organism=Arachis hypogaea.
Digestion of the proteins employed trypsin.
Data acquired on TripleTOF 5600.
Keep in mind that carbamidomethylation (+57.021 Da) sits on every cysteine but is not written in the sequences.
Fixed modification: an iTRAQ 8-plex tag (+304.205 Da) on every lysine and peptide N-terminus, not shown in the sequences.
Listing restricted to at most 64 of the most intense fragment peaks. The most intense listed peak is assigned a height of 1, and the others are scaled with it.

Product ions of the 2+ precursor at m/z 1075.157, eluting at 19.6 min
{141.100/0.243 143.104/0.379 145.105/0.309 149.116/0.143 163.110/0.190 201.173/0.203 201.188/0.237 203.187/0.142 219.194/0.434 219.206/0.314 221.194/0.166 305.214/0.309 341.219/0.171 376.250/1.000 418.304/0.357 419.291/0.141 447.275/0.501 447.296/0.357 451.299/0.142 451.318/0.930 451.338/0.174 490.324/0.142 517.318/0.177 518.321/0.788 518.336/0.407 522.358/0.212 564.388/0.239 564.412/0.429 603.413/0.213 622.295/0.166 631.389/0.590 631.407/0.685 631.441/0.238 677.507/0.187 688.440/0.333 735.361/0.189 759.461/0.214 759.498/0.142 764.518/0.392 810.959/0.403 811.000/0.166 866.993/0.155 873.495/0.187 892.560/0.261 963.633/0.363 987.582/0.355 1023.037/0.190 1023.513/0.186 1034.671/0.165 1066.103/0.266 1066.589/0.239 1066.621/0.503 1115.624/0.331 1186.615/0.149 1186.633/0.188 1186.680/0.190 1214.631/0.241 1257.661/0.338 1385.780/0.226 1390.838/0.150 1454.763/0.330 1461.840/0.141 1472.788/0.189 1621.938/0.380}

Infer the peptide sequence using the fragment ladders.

The precursor is at m/z 1075.157, its charge is 2+, and its neutral mass is 2148.299 Da.

y ions, from the C-terminus, starting at water plus a proton (19.018):
y1 451.318: +432.300 = K(+304.21)
y2 564.412: +113.094 = L/I
y4 764.518: +200.106 = a gap that could be L/I + S, or T + V
y5 892.560: +128.042 = Q
The whole peptide (MH+) lies 1256.75 above the last y ion, matching a gap of unknown composition

Take a proton (1.007) as the start and read the b series from the N-terminus:
b1 376.250: +375.243 = A with the terminal +304.21
b2 447.296: +71.046 = A
b3 518.321: +71.025 = A
b4 631.407: +113.086 = L/I
b5 688.440: +57.033 = G
b6 759.461: +71.021 = A
b7 873.495: +114.034 = N
b ion 1186.633: +313.138 = a gap of unknown composition
b ion 1257.661: +71.028 = A

These steps get as far as AAALGAN[gap 313.138]AQ[gap 200.106]LK, leaving the gaps open. Mass does not tell L from I, so L stands for either.

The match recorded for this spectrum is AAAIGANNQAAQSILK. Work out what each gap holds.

NQA weighs 313.139, for the gap of 313.138.
SI weighs 200.116, for the gap of 200.106.
Whole peptide: calculated 2148.248 Da, measured 2148.299.

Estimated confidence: very strong, 99%
Peak identities:
- intact tag, 305.214
- b(1), 376.250
- a(2), 419.291
- b(2), 447.296
- y(1), 451.318
- a(3), 490.324
- b(3), 518.321
- y(2), 564.412
- a(4), 603.413
- b(4), 631.407
- b(5), 688.440
- b(6), 759.461
- y(4), 764.518
- b(7), 873.495
- y(5), 892.560
- y(6), 963.633
- y(7), 1034.671
- p-NH3++, 1066.621
- b(9), 1115.624
- b(10), 1186.633
- b(11), 1257.661
- b(13)-H2O, 1454.763
- y(11), 1461.840
- b(13), 1472.788